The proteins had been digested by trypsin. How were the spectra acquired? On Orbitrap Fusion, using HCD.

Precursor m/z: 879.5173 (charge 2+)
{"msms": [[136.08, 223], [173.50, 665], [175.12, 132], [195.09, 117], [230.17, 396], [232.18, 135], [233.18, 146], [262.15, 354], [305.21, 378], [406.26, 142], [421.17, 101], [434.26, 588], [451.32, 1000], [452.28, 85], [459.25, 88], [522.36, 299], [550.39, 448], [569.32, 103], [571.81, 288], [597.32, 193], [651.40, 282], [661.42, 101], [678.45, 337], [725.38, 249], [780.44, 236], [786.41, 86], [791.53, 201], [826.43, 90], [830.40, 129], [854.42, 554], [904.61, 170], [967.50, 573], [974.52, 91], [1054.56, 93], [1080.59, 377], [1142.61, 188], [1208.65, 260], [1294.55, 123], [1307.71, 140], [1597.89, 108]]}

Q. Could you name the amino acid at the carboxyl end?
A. That is lysine (K).

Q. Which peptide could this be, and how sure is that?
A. {"[TMTpro]-EYQELLQVK[TMTpro]": "very strong"}

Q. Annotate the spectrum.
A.
mz,ion
136.08,Imm-Y
305.21,tag ion
406.26,a1
421.17,int(YQE)
434.26,b1
451.32,y1
550.39,y2
569.32,a2
597.32,b2
661.42,y3-NH3
678.45,y3
725.38,b3
791.53,y4
826.43,a4
854.42,b4
904.61,y5
967.50,b5
1080.59,b6
1208.65,b7
1307.71,b8

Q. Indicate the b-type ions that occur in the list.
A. b1, b2, b3, b4, b5, b6, b7 and b8.